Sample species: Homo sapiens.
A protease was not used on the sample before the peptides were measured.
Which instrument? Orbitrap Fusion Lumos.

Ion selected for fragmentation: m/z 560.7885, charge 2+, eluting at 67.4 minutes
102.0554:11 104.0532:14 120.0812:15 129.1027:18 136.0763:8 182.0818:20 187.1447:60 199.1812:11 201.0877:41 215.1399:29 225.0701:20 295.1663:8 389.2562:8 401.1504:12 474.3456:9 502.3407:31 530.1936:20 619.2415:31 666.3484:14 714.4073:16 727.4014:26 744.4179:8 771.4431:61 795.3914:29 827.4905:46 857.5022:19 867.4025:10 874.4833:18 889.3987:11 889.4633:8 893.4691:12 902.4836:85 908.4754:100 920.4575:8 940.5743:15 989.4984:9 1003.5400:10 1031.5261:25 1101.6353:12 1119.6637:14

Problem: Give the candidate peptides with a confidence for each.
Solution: KLFLPDGMEA
P(correct): 0.99

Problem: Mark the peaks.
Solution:
| m/z | ion |
|---|---|
| 902.48 | b8 |
| 771.44 | b7 |
| 201.09 | y2-H2O |
| 619.24 | y6 |
| 502.34 | b4 |
| 1031.53 | b9 |
| 530.19 | internal PDGME |
| 874.48 | a8 |
| 120.08 | imm. F |
| 104.05 | imm. M |
| 401.15 | internal PDGM |
| 102.06 | imm. E |
| 474.35 | a4 |
| 389.26 | b3 |

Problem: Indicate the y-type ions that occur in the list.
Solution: y6.